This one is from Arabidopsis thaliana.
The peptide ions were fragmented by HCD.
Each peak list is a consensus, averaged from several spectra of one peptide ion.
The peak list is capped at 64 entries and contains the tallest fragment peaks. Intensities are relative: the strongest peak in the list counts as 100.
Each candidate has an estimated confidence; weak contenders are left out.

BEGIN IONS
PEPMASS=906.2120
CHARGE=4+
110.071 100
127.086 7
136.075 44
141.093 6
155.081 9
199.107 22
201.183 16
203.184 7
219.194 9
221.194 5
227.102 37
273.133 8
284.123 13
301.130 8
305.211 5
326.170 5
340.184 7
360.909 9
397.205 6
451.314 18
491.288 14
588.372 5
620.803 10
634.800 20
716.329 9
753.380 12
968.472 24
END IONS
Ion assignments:
451.314 y1
588.372 y2
491.288 b1
753.380 b3
968.472 b5
634.800 b7++
716.329 b8++
127.086 int(GP-CO)
155.081 int(GP)
199.107 int(PE-CO)
227.102 int(PE)
273.133 int(YH-CO)
284.123 int(GPE)
301.130 int(YH)
326.170 int(VPE)
340.184 int(PEL)
397.205 int(PELG)
110.071 H immonium
136.075 Y immonium
305.211 tag ion
Proposed peptides:
1. (itraq8)-WFDTNYHYIVPELGPEVNFSYASHK(itraq8) (0.90)
PTMs: an iTRAQ 8-plex tag on the N-terminus and an iTRAQ 8-plex tag on K25
Bonds covered: 7 of 24
Order not shown by the fragments: F2-D3, T4-N5, Y6-H7, I9-S23